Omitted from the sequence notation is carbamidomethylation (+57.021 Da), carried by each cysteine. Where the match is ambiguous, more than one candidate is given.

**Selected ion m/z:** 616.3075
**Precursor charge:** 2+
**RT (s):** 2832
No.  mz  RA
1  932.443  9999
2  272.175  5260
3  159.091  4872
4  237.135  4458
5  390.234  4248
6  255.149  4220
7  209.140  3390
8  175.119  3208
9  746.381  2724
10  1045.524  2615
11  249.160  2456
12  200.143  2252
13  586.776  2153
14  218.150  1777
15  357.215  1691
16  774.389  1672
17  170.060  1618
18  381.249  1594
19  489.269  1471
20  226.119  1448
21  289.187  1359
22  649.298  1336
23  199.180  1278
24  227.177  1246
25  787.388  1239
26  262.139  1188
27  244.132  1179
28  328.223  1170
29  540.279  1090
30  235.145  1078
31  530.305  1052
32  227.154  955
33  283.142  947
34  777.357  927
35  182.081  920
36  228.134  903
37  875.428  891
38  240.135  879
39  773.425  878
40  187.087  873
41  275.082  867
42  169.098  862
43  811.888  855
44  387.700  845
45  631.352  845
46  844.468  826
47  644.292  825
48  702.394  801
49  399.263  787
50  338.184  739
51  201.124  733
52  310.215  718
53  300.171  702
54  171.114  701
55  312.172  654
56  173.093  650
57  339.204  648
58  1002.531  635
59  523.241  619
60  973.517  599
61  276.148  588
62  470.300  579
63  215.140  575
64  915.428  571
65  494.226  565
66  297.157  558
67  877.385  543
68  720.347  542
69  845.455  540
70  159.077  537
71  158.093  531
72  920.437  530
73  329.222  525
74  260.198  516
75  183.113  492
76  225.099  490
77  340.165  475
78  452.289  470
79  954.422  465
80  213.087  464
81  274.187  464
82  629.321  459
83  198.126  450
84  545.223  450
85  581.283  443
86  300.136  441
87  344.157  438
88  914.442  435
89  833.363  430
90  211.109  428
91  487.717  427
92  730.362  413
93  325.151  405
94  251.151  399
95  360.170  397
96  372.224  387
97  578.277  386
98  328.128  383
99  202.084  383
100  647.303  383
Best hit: WLGESEQQVR
Assignment confidence: firm, 99%
Formula: C53H82N16O18
Monoisotopic mass: 1230.5993 Da
Error: +0.9 ppm
Observed mass: 1230.600 Da
Residues whose order the peaks leave open: S5-E6
Identified fragments: 932.443: y8 | 272.175: a2 | 159.091: imm(W) | 175.119: y1 | 746.381: y6 | 1045.524: y9 | 530.305: y4 | 875.428: y7 | 300.171: b2 | 158.093: y1-NH3 | 274.187: y2

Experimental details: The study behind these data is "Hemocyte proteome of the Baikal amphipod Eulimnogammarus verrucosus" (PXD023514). Hemocyte protein extracted in Tris buffer with PMSF and protease inhibitors (with or without 0.2% SDS), TCA/acetone precipitation, trypsin digestion, ZipTip desalting, 120 min LC gradient on Q Exactive Orbitrap. Sample conditions: organism: Eulimnogammarus verrucosus; material: hemocytes. Digestion protease: trypsin. Mass spectrometer: Q Exactive.